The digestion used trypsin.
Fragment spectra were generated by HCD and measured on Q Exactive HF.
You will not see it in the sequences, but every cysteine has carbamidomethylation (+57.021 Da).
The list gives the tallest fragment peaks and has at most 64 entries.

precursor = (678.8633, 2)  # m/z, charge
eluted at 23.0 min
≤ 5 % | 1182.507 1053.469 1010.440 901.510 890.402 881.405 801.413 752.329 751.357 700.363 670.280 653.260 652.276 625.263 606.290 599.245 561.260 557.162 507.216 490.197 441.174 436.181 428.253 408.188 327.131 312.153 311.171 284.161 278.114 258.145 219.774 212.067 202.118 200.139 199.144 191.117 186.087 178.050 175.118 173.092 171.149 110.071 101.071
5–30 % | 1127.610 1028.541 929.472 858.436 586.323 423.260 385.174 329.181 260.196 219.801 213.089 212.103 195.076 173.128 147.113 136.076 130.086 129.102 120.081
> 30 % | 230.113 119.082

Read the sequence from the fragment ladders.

The uncharged mass of the precursor at m/z 678.8633 (2+) is 1355.712 Da.

The y series goes from the C-terminus, and its starting value is water plus a proton (19.018):
y1 147.113: +128.095 = K
y2 260.196: +113.083 = L/I
y3 423.260: +163.064 = Y
y4 586.323: +163.063 = Y
y5 700.363: +114.040 = N
y6 801.413: +101.050 = T
y7 858.436: +57.023 = G
y8 929.472: +71.036 = A
y9 1028.541: +99.069 = V
y10 1127.610: +99.069 = V
Subtracting the last y ion from MH+: 229.11 = maybe Q + T; order not shown

The b series is read from the N-terminus and starts from a proton (1.007):
b2 230.113: +229.106 = maybe Q + T; order not shown
b3 329.181: +99.068 = V
b4 428.253: +99.072 = V

The steps fix {229.106}VVAGTNYYLK, where a mass stands for residues that they leave open. Any L could be I.

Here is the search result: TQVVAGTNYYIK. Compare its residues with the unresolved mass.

229.106 = TQ (calculated 229.106)
Whole peptide: calculated 1355.709 Da, measured 1355.712.

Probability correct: 99%
Annotated peaks: 101.071 is immonium Q; 129.102 is y1-H2O; 130.086 is y1-NH3; 136.076 is immonium Y; 147.113 is y1; 171.149 is internal VV-CO; 199.144 is internal VV; 202.118 is a2; 212.103 is b2-H2O; 213.089 is b2-NH3; 230.113 is b2; 260.196 is y2; 278.114 is internal NY; 311.171 is b3-H2O; 312.153 is b3-NH3; 329.181 is b3; 423.260 is y3; 428.253 is b4; 436.181 is internal GTNY; 441.174 is internal NYY; 586.323 is y4; 700.363 is y5; 801.413 is y6; 858.436 is y7; 929.472 is y8; 1028.541 is y9; 1127.610 is y10